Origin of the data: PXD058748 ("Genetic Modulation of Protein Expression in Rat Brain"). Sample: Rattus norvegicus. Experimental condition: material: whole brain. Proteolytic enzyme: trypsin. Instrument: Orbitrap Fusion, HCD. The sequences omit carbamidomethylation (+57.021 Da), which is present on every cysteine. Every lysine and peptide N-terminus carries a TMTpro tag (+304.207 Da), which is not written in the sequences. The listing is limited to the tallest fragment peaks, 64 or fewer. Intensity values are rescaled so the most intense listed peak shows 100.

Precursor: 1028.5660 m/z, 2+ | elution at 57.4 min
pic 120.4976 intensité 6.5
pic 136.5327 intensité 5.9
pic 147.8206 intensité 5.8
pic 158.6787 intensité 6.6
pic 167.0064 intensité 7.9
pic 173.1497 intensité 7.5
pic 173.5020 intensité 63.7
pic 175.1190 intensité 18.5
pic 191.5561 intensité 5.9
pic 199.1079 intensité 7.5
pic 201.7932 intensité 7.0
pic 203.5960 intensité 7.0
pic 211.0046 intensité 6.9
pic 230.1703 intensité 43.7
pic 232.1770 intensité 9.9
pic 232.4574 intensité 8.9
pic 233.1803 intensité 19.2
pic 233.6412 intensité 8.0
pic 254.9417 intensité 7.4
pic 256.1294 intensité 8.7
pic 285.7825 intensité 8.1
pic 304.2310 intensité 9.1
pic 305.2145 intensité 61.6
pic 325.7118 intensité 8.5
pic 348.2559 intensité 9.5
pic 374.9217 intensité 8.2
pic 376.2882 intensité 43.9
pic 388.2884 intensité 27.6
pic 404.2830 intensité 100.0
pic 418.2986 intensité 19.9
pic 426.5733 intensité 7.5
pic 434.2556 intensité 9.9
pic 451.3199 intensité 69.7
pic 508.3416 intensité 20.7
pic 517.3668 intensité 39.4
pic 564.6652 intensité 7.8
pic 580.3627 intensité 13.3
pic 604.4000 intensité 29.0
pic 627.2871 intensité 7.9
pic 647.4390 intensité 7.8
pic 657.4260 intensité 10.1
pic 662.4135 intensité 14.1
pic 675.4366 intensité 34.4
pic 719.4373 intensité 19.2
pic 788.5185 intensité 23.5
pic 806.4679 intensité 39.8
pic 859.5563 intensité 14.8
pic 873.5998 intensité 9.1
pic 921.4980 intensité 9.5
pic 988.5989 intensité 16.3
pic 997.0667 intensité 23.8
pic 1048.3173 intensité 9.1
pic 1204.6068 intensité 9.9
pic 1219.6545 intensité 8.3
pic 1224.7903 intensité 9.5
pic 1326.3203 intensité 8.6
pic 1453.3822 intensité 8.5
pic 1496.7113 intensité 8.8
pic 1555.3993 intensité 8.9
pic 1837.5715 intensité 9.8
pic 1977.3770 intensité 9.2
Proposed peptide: VISALAEM[+15.9949]DSGPNK - secure
Calculated mass: 2055.1167 Da
Precursor error: +0.3 ppm
Cleavages seen: 12 of 13
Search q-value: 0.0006
Protein match: Kinesin-like protein KIF1A (Kif1a, F1M4A4)
Position in protein: 281-294
Measured neutral mass: 2055.117 Da
Identified fragments: y(1) at 451.3199 | y(3) at 662.4135 | y(4) at 719.4373 | y(5) at 806.4679 | y(6) at 921.4980 | b(1) at 404.2830 | b(2) at 517.3668 | b(3) at 604.4000 | b(4) at 675.4366 | b(5) at 788.5185 | b(6) at 859.5563 | b(7) at 988.5989 | y(9)-CH4SO at 1204.6068 | b(4)-H2O at 657.4260 | a(1) at 376.2882 | a(4) at 647.4390 | tag ion at 305.2145